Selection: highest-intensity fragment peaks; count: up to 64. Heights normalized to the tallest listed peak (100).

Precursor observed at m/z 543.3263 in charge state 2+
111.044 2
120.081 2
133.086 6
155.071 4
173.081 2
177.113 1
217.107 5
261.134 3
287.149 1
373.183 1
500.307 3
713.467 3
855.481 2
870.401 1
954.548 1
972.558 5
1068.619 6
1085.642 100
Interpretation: RTDVNIRVI, probability 90%
PTMs: none
Elemental formula: C46H84N16O14
Precursor mass error: +2.5 ppm
Explained intensity: 72%
Cleavages seen: 3 of 8
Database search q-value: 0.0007
Protein match: Dolichyl-diphosphooligosaccharide--protein glycosyltransferase subunit MAGT1 (MAGT1, Q9H0U3)
Residues the ladder does not order: R1-D3, V4-R7
Peak identities:
373.183 → b(3)+
713.467 → y(6)+
855.481 → b(7)+
954.548 → b(8)+
1085.642 → precursor+

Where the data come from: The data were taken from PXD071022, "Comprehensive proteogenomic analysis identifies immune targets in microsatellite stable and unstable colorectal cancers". Derived from Homo sapiens. Recorded for this sample: material: primary tumor tissue (colon); clinical group: gastrointestinal stromal tumor; extract: HLA class I peptides (W6/32 immunoprecipitation). Digestion protocol: none (no protease). Instrument of acquisition: Orbitrap Ascend.